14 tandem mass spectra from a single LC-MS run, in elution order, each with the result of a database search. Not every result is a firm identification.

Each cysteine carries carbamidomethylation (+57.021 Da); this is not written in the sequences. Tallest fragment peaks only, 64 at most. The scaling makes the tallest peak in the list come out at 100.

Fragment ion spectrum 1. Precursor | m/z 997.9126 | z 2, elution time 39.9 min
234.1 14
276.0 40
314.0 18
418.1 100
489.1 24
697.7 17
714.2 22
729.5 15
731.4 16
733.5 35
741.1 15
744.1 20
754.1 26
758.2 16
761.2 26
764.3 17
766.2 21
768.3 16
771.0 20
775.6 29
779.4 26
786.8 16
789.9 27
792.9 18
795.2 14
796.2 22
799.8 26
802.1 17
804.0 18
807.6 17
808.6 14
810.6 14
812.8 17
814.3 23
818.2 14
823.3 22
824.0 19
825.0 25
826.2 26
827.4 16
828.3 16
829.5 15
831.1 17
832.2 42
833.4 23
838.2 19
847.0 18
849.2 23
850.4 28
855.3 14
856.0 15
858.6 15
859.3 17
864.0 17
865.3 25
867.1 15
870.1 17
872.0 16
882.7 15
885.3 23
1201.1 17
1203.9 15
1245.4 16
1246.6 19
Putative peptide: DCESEEGGEAVVDEAPSSK (confidence 0.99)
Residues whose order the peaks leave open: D1-C2, E3-E6, G7-V11, D13-E14, P16-S17, S18-K19
Fragment ions: 234.1 -> y2+ | 276.0 -> b2+ | 418.1 -> y4+ | 489.1 -> y5+ | 733.5 -> y7+ | 814.3 -> y8-H2O+ | 832.2 -> y8+ | 833.4 -> y8+ isotope | 1245.4 -> y13+

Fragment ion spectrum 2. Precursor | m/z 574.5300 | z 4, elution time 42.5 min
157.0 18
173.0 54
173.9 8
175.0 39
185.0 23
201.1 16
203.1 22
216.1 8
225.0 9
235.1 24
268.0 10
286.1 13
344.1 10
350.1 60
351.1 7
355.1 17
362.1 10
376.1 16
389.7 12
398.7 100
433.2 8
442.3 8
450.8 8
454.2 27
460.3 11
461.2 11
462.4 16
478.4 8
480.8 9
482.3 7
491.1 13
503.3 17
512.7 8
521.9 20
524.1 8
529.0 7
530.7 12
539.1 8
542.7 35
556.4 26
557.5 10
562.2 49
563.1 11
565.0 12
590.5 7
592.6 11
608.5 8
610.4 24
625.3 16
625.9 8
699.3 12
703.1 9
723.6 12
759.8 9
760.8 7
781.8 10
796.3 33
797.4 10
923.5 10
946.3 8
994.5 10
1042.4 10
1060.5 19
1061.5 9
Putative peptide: TTTTTASLIGVHGSGDPHADNSR (confidence 0.99)
Residues whose order the peaks leave open: T5-L8, I9-V11, H12-D16, N21-S22
Fragment ions: 175.0 -> y1+ | 185.0 -> b2-H2O+ | 203.1 -> b2+ | 286.1 -> b3-H2O+ | 350.1 -> y6++ | 376.1 -> y3+ | 398.7 -> y7++ | 491.1 -> y4+ | 562.2 -> y5+ | 563.1 -> y5+ isotope | 625.3 -> y12++ | 699.3 -> y6+ | 759.8 -> y15++ | 796.3 -> y7+ | 797.4 -> y7+ isotope | 946.3 -> y19++

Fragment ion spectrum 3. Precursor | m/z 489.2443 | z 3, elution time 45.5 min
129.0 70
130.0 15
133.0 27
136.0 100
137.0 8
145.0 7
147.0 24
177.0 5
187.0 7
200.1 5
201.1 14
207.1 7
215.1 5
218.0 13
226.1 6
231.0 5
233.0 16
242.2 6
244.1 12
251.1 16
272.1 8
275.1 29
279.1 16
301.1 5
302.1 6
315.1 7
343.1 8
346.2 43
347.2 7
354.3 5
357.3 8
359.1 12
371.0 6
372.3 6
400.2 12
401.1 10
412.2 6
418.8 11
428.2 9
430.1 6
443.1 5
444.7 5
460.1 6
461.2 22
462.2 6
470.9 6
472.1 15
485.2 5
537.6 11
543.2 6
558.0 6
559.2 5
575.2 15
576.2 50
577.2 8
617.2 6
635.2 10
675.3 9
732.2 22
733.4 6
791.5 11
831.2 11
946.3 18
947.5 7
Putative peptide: YDIKDVGVDN[+0.9840]AGAK (confidence 0.95)
Protein: Maltose/maltodextrin-binding periplasmic protein (malE, P0AEX9)
Residues whose order the peaks leave open: Y1-D2
Fragment ions: 129.0 -> y1-H2O+ | 136.0 -> Y immonium | 147.0 -> y1+ | 200.1 -> y2-H2O+ | 201.1 -> y2-NH3+ | 218.0 -> y2+ | 251.1 -> a2+ | 275.1 -> y3+ | 279.1 -> b2+ | 346.2 -> y4+ | 443.1 -> y5-H2O+ | 461.2 -> y5+ | 462.2 -> y5+ isotope | 537.6 -> y11++ | 576.2 -> y6+ | 577.2 -> y6+ isotope | 617.2 -> b5-H2O+ | 635.2 -> b5+ | 675.3 -> y7+ | 732.2 -> y8+ | 733.4 -> y8+ isotope | 831.2 -> y9+ | 946.3 -> y10+ | 947.5 -> y10+ isotope

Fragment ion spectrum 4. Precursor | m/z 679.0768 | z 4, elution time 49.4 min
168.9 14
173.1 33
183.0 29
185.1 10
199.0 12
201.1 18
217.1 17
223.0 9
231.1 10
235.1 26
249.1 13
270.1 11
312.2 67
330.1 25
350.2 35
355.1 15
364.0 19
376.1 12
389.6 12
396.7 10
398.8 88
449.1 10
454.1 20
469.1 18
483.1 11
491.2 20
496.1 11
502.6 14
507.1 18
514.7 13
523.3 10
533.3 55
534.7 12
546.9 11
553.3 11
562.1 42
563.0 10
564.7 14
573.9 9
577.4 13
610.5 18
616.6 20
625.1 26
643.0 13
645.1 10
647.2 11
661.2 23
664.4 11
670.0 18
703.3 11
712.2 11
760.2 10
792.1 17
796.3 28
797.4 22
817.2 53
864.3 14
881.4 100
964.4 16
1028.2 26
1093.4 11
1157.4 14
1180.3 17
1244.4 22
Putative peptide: YSPATTTTTASLIGVHGSGDPHADNSR (confidence 0.90)
Residues whose order the peaks leave open: Y1-L12, G14-D20, N25-R27
Fragment ions: 223.0 -> a2+ | 330.1 -> b3-H2O+ | 350.2 -> y6++ | 376.1 -> y3+ | 398.8 -> y7++ | 491.2 -> y4+ | 507.1 -> y15+++ | 562.1 -> y5+ | 563.0 -> y5+ isotope | 703.3 -> y14++ | 796.3 -> y7+

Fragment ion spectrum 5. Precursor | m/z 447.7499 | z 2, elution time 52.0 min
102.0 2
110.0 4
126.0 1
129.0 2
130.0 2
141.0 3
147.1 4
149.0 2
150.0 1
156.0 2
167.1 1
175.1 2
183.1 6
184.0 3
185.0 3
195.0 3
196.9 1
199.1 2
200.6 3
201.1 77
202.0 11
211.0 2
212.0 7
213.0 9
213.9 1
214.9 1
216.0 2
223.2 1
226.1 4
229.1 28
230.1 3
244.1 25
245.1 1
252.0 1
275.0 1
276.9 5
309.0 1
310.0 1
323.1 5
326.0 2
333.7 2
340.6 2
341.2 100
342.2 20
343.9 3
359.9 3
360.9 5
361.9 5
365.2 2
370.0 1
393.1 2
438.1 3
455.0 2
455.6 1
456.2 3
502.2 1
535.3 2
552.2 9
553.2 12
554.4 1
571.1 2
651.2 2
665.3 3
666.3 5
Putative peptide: DLLPN[+0.9840]PPK (confidence 0.98)
Protein: Maltose/maltodextrin-binding periplasmic protein (malE, P0AEX9)
Residues whose order the peaks leave open: D1-L2
Fragment ions: 129.0 -> y1-H2O+ | 147.1 -> y1+ | 201.1 -> a2+ | 211.0 -> b2-H2O+ | 226.1 -> y2-H2O+ | 229.1 -> b2+ | 244.1 -> y2+ | 323.1 -> y3-H2O+ | 341.2 -> y3+ | 342.2 -> b3+ | 456.2 -> y4+ | 553.2 -> y5+ | 554.4 -> y5+ isotope | 666.3 -> y6+

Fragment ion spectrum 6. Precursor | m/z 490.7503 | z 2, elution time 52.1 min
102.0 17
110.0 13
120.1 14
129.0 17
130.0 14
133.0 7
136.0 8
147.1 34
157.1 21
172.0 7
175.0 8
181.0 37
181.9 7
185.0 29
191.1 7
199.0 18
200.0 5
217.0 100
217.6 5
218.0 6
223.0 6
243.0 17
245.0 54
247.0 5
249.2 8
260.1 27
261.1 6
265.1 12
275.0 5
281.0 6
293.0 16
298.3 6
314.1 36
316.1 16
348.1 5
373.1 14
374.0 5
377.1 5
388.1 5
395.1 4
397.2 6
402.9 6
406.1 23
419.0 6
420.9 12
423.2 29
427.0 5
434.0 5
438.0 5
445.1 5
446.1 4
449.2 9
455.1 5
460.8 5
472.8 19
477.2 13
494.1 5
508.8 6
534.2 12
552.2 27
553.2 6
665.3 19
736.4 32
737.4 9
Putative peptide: DEAIEYLK (confidence 0.99)
Residues whose order the peaks leave open: D1-E2
Fragment ions: 129.0 -> y1-H2O+ | 136.0 -> Y immonium | 147.1 -> y1+ | 217.0 -> a2+ | 245.0 -> b2+ | 260.1 -> y2+ | 316.1 -> b3+ | 423.2 -> y3+ | 534.2 -> y4-H2O+ | 552.2 -> y4+ | 553.2 -> y4+ isotope | 665.3 -> y5+ | 736.4 -> y6+ | 737.4 -> y6+ isotope

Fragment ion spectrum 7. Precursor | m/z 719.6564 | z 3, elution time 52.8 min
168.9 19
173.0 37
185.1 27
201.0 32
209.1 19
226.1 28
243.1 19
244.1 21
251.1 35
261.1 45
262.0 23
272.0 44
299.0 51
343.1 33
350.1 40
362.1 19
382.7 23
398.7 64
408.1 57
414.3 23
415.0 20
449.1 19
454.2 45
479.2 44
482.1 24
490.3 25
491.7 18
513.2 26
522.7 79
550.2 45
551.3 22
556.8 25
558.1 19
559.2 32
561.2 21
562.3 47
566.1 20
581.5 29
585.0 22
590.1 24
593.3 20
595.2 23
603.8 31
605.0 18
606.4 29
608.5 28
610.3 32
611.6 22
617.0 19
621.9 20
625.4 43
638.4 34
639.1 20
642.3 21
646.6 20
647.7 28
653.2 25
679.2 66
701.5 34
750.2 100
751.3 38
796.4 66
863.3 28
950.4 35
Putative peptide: NKHM[+15.9949]N[+0.9840]ADTDYSIAEAAFNK (confidence 0.80); or N[+0.9840]KHM[+15.9949]NADTDYSIAEAAFNK (confidence 0.10)
The peaks do not settle the modification site.
Protein: Maltose/maltodextrin-binding periplasmic protein (malE, P0AEX9)
Fragment ions, taking the likeliest candidate: 243.1 -> b2+ | 261.1 -> y2+ | 362.1 -> b3-H2O+ | 408.1 -> y3+ | 479.2 -> y4+ | 522.7 -> b9++ | 550.2 -> y5+ | 551.3 -> y5+ isotope | 595.2 -> b10-H2O++ | 647.7 -> b11++ | 679.2 -> y6+ | 750.2 -> y7+ | 751.3 -> y7+ isotope | 863.3 -> y8+ | 950.4 -> y9+

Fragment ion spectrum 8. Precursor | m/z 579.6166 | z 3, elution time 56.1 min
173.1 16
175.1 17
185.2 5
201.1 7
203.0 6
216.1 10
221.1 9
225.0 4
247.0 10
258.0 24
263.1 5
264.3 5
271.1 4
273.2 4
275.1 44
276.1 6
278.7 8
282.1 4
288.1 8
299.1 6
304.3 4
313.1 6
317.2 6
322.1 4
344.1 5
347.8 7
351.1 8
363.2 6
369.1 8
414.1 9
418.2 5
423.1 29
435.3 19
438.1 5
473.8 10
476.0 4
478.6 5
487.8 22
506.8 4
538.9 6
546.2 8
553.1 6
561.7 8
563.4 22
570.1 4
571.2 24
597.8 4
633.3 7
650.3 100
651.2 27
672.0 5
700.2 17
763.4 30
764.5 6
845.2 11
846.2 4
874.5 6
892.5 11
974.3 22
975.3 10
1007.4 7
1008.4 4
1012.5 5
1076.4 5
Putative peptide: HHPPSSSDEISQFLR (confidence 0.99)
Residues whose order the peaks leave open: P3-S5
Fragment ions: 175.1 -> y1+ | 247.0 -> a2+ | 258.0 -> b2-NH3+ | 271.1 -> y2-NH3+ | 275.1 -> b2+ | 278.7 -> b5++ | 282.1 -> y4++ | 288.1 -> y2+ | 322.1 -> b6++ | 344.1 -> a3+ | 414.1 -> b8-H2O++ | 423.1 -> b8++ | 435.3 -> y3+ | 487.8 -> b9++ | 546.2 -> y4-NH3+ | 563.4 -> y4+ | 650.3 -> y5+ | 651.2 -> y5+ isotope | 763.4 -> y6+ | 764.5 -> y6+ isotope | 845.2 -> b8+ | 846.2 -> b8+ isotope | 874.5 -> y7-H2O+ | 892.5 -> y7+ | 974.3 -> b9+ | 975.3 -> b9+ isotope | 1007.4 -> y8+ | 1008.4 -> y8+ isotope | 1076.4 -> y9-H2O+

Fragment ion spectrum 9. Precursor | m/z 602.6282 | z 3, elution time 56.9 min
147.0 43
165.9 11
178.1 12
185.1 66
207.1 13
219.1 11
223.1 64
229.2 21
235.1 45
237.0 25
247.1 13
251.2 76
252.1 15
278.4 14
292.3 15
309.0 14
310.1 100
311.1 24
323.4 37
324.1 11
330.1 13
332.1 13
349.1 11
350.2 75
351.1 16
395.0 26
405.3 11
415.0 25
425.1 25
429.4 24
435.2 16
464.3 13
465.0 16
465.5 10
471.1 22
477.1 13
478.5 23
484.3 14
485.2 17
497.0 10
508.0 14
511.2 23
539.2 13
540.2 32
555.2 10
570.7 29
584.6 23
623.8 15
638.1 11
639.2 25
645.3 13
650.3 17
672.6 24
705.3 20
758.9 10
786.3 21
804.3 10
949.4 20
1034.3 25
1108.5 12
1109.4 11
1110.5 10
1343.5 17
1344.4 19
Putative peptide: LVHLPHCYFVN[+0.9840]DYK (confidence 0.95)
Residues whose order the peaks leave open: L1-H3
Fragment ions: 147.0 -> y1+ | 185.1 -> a2+ | 310.1 -> y2+ | 332.1 -> b3-H2O+ | 349.1 -> b6++ | 350.2 -> b3+ | 351.1 -> b3+ isotope | 425.1 -> y3+ | 429.4 -> b7++ | 511.2 -> b8++ | 540.2 -> y4+ | 555.2 -> y8++ | 623.8 -> y9++ | 639.2 -> y5+ | 672.6 -> y10++ | 786.3 -> y6+ | 949.4 -> y7+ | 1343.5 -> y10+

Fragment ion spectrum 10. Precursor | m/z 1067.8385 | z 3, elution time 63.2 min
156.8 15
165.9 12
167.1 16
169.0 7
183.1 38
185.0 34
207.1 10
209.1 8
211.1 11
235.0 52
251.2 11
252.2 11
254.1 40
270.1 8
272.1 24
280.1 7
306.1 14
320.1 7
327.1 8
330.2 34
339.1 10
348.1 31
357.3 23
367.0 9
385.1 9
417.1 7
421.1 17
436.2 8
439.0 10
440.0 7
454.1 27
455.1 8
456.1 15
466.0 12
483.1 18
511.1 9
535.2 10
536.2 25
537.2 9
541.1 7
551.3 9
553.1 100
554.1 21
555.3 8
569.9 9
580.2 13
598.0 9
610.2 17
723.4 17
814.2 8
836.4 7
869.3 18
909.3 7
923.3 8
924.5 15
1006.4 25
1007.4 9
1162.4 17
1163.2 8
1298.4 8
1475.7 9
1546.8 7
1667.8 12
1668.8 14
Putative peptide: SSPLPSYYSPATTTTTASLIGVHGSGDPHADN (confidence 0.90)
Residues whose order the peaks leave open: S1-P3, P5-T16, S18-I20, G21-V22, G24-D27, H29-N32
Fragment ions: 254.1 -> b3-H2O+ | 272.1 -> b3+ | 385.1 -> b4+ | 456.1 -> y4+ | 535.2 -> y5-H2O+ | 536.2 -> y5-NH3+ | 537.2 -> y5-NH3+ isotope | 541.1 -> a6+ | 553.1 -> y5+ | 554.1 -> y5+ isotope | 869.3 -> y9+ | 1006.4 -> y10+ | 1007.4 -> y10+ isotope | 1162.4 -> y12+ | 1163.2 -> y12+ isotope | 1475.7 -> y15+ | 1546.8 -> y16+

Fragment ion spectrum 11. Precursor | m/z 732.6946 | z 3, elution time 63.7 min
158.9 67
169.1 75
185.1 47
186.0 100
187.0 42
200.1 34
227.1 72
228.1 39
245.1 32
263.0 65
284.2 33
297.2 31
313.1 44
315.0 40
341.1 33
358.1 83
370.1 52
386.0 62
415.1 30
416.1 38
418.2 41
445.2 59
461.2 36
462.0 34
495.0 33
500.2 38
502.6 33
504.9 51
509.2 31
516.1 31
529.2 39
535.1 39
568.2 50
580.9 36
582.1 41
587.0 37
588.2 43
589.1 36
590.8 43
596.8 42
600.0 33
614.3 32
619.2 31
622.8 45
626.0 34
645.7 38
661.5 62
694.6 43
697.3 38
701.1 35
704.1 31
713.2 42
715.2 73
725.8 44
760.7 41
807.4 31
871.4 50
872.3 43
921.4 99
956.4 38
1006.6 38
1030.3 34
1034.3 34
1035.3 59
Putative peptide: LNIGHSNANITGEQALFDGQP (confidence 0.99)
Residues whose order the peaks leave open: L1-I3, G4-A8, I10-G12, Q14-F17, D18-P21
Fragment ions: 200.1 -> a2+ | 341.1 -> b3+ | 416.1 -> y4+ | 596.8 -> b12++ | 661.5 -> b13++ | 807.4 -> b8+ | 921.4 -> b9+

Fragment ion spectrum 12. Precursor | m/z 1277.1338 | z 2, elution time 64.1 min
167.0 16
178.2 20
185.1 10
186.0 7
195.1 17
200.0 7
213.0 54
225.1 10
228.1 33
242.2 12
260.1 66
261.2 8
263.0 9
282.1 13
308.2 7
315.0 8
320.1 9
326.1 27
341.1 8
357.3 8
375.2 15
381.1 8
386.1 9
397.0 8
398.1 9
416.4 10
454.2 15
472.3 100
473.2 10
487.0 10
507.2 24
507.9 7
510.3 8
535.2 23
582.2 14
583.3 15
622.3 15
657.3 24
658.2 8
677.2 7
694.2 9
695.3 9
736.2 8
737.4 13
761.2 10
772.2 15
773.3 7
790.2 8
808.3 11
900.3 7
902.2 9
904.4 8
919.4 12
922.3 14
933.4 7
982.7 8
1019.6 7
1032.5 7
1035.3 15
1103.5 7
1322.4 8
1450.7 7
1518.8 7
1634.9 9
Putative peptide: LNIGHSN[+0.9840]ANITGEQALFDGQPDLK (confidence 0.90); or LNIGHSNAN[+0.9840]ITGEQALFDGQPDLK (confidence 0.05)
The peaks do not settle the modification site.
Residues whose order the peaks leave open: L1-N2, T11-E13, G19-Q20, L23-K24
Fragment ions, taking the likeliest candidate: 200.0 -> a2+ | 228.1 -> b2+ | 242.2 -> y2-H2O+ | 260.1 -> y2+ | 341.1 -> b3+ | 357.3 -> y3-H2O+ | 375.2 -> y3+ | 381.1 -> b4-NH3+ | 398.1 -> b4+ | 454.2 -> y4-H2O+ | 472.3 -> y4+ | 473.2 -> y4+ isotope | 507.2 -> a5+ | 535.2 -> b5+ | 582.2 -> y5-H2O+ | 583.3 -> y5-NH3+ | 622.3 -> b6+ | 657.3 -> y6+ | 658.2 -> y6+ isotope | 737.4 -> b7+ | 772.2 -> y7+ | 773.3 -> y7+ isotope | 790.2 -> b8-H2O+ | 808.3 -> b8+ | 904.4 -> b9-H2O+ | 919.4 -> y8+ | 922.3 -> b9+ | 1032.5 -> y9+ | 1103.5 -> y10+ | 1322.4 -> b13+ | 1450.7 -> b14+ | 1518.8 -> y14+ | 1634.9 -> b16+

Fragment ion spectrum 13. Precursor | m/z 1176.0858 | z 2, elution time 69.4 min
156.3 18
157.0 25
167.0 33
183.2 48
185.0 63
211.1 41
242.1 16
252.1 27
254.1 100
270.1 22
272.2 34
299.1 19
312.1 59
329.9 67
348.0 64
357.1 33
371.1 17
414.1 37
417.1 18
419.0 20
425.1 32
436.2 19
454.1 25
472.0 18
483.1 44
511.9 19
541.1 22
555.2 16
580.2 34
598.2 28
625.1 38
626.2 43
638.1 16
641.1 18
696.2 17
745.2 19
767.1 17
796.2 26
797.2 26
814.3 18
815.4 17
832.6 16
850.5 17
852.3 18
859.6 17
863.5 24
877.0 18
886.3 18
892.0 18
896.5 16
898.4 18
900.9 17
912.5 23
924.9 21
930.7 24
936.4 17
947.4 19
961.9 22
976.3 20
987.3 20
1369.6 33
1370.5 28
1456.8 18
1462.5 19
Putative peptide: SSPLPSYYSPATTTTTASLIGVH (confidence 0.90)
Residues whose order the peaks leave open: S1-P3, L4-S6, P10-T14, S18-L19, G21-H23
Fragment ions: 157.0 -> b2-H2O+ | 254.1 -> b3-H2O+ | 272.2 -> b3+ | 312.1 -> y3+ | 357.1 -> a4+ | 425.1 -> y4+ | 454.1 -> a5+ | 541.1 -> a6+ | 625.1 -> y6+ | 696.2 -> y7+ | 892.0 -> y17++ | 898.4 -> y9+ | 1369.6 -> y14+ | 1370.5 -> y14+ isotope | 1456.8 -> y15+

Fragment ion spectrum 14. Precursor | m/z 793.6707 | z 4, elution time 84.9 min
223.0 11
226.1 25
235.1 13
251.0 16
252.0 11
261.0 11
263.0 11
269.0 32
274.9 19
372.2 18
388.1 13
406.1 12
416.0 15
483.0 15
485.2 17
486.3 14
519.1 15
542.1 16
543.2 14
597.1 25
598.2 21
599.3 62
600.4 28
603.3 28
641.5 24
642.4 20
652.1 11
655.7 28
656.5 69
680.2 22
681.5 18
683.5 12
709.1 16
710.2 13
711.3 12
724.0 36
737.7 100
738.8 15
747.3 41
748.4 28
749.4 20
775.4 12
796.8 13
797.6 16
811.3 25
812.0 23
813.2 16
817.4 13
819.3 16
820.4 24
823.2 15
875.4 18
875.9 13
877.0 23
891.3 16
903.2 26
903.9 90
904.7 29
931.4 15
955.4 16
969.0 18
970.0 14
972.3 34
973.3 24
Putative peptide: VGLGHLVAKNEDEYVQLSVDLASDVTALSK via the M+1 peak (confidence 0.80)
Fragment ions: 519.1 -> y5+ | 747.3 -> b8+ | 820.4 -> y8+ | 877.0 -> b16++ | 891.3 -> y9+

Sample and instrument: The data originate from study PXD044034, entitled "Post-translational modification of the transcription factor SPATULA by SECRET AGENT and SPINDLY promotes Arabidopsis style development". The biological source of the sample is Arabidopsis thaliana. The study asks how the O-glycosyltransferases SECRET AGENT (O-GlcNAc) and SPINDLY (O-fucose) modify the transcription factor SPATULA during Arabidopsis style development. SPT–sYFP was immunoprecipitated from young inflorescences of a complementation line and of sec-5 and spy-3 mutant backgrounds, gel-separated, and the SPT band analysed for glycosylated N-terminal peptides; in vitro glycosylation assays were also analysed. Protein cleavage by trypsin. The spectra come from Orbitrap Fusion, and fragmentation was by HCD. Fragment masses are of low resolution, good to about 0.5 m/z.